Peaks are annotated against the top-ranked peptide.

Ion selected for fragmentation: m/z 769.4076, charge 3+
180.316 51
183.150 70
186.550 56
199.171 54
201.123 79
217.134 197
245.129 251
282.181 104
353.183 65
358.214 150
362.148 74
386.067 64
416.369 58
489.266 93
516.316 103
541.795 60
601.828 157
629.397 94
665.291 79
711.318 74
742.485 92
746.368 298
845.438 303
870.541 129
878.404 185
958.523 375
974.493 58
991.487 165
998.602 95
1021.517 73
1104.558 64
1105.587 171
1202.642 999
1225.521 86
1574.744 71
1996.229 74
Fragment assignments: y4 at 489.266; y6 +EQ at 746.368; y7 +V at 845.438; y8 +L at 958.523; y9 +F at 1105.587; y10 +P at 1202.642; y10(2+) at 601.828; b8 at 878.404; b9 +L at 991.487; internal-PF-CO at 217.134; internal-PF at 245.129; internal-LPA at 282.181; internal-IPF at 358.214
Putative IDs:
- YFNDGLPALIPFLVEQLNDK | 0.90
Mods: none
Formula: C109H164N24O31
Theoretical neutral mass: 2305.1994 Da
Precursor error: +0.7 ppm
Explained intensity: 67%
Observed mass: 2305.201 Da

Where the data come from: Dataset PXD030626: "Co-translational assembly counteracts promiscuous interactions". The sample under study is from Saccharomyces cerevisiae. Sample conditions: material: affinity pull-down eluate. Digested with trypsin. MS/MS acquired on Orbitrap Fusion Lumos. These are deconvoluted peaks, so an ion of higher charge, the precursor included, can appear at its 1+ m/z.